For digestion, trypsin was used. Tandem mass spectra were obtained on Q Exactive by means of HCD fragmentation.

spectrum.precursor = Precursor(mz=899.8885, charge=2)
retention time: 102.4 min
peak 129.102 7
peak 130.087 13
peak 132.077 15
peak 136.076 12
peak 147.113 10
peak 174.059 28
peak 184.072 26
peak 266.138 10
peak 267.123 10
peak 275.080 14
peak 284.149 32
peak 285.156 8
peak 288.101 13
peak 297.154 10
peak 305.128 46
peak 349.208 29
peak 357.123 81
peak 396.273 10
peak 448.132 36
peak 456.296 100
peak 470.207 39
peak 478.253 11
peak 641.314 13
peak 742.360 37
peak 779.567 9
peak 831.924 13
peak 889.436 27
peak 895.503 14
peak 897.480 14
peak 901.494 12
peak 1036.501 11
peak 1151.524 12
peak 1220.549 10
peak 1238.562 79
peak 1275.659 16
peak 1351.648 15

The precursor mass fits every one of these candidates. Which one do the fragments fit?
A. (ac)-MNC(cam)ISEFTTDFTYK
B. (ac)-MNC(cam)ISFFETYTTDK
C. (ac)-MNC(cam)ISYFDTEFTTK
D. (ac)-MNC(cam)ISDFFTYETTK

(ac)-MNC(cam)ISDFFTYETTK, choice D. Count the b and y ions that match: 7 for A, 7 for B, 8 for C and 13 for D.

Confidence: near certain
Ions assigned:
y1-H2O: 129.102
y1-NH3: 130.087
immonium Y: 136.076
y1: 147.113
b1: 174.059
NC(cam) internal: 275.080
b2: 288.101
y3: 349.208
b3: 448.132
y4: 478.253
y5: 641.314
y6: 742.360
y7: 889.436
y8: 1036.501
y9: 1151.524
y10-H2O: 1220.549
y10: 1238.562
y11: 1351.648